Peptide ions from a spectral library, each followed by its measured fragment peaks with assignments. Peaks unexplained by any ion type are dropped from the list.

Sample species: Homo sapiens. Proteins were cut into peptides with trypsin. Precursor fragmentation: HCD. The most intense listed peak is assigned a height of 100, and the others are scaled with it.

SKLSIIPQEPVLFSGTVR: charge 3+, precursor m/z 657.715
101.072; 13 "Q immonium" | 102.056; 9 "E immonium" | 120.081; 17 "F immonium" | 169.134; 34 "int PV-CO" | 173.129; 6 "int LS-CO" | 175.119; 16 "y1" |
197.129; 27 "int PV" | 198.126; 8 "b2-H2O" | 201.124; 9 "int LS" | 216.135; 11 "b2" | 226.119; 45 "int PQ" | 240.098; 25 "int QE-H2O" |
258.109; 7 "int QE" | 296.197; 8 "int LSI-H2O" | 310.213; 10 "int PVL" | 311.209; 6 "b3-H2O" | 314.209; 6 "int LSI" | 329.220; 7 "b3" |
355.162; 58 "int PQE" | 432.257; 23 "y4" | 442.303; 8 "int KLSI" | 452.216; 9 "int PQEP" | 488.287; 16 "y9 2+" | 511.326; 8 "b5-H2O" |
519.290; 58 "y5" | 529.335; 23 "b5" | 614.427; 10 "a6" | 624.411; 16 "b6-H2O" | 642.421; 52 "b6" | 664.368; 7 "int PQEPVL" |
665.367; 15 "y12 2+" | 666.359; 100 "y6" | 779.442; 88 "y7" | 867.534; 10 "b8" | 878.512; 19 "y8" | 975.564; 92 "y9" |
996.575; 17 "b9" | 1087.584; 6 "y10-NH3" | 1104.604; 16 "y10"
Estimated confidence: firm

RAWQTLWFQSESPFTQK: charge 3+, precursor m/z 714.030
120.082; 53 "F immonium" | 129.104; 5 "y1-H2O" | 147.114; 4 "y1" | 159.092; 49 "W immonium" | 217.083; 8 "int SE" | 258.147; 6 "y2-NH3" |
276.136; 10 "int FQ" | 376.222; 14 "y3" | 471.754; 9 "b7 2+" | 517.253; 16 "y9-H2O 2+" | 620.347; 36 "y5" | 625.330; 6 "b5-H2O" |
643.336; 26 "b5" | 707.377; 40 "y6" | 728.426; 16 "a6" | 756.422; 100 "b6" | 818.402; 5 "y7-H2O" | 836.420; 18 "y7" |
914.511; 19 "a7" | 923.448; 54 "y8" | 942.500; 63 "b7" | 1034.493; 14 "y9-NH3" | 1051.523; 20 "y9" | 1089.565; 20 "b8" |
1198.586; 17 "y10"
Estimated confidence: firm

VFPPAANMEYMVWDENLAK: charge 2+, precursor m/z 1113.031
120.081; 5 "F immonium" | 129.103; 3 "y1-H2O" | 130.087; 2 "y1-NH3" | 147.113; 4 "y1" | 159.092; 3 "W immonium" | 169.097; 1 "int PA" |
195.113; 2 "int PP" | 200.140; 1 "y2-H2O" | 217.134; 1 "int FP-CO" | 218.150; 8 "y2" | 219.150; 10 "a2" | 228.134; 1 "int NL" |
240.134; 1 "int PAA" | 245.128; 1 "int FP" | 247.144; 9 "b2" | 266.150; 6 "int PPA" | 302.113; 2 "int WD" | 331.235; 3 "y3" |
337.188; 7 "int PPAA" | 344.199; 1 "b3" | 359.121; 2 "int DEN" | 401.181; 1 "int VWD" | 431.158; 2 "int WDE" | 445.278; 4 "y4" |
451.229; 3 "int PPAAN" | 545.202; 2 "int WDEN" | 574.321; 6 "y5" | 582.270; 3 "int PPAANM" | 689.347; 4 "y6" | 875.424; 7 "y7" |
941.427; 3 "y16 2+" | 974.498; 4 "y8" | 980.955; 2 "y17-H2O 2+" | 981.450; 4 "y17-NH3 2+" | 989.958; 100 "y17 2+" | 1063.491; 1 "y18 2+" |
1268.593; 4 "y10" | 1397.641; 3 "y11" | 1528.678; 2 "y12" | 1642.728; 3 "y13" | 1713.760; 2 "y14" | 1784.796; 1 "y15" |
1881.865; 5 "y16" | 1978.896; 2 "y17" | 1979.890; 2 "y17 M+1"
Estimated confidence: firm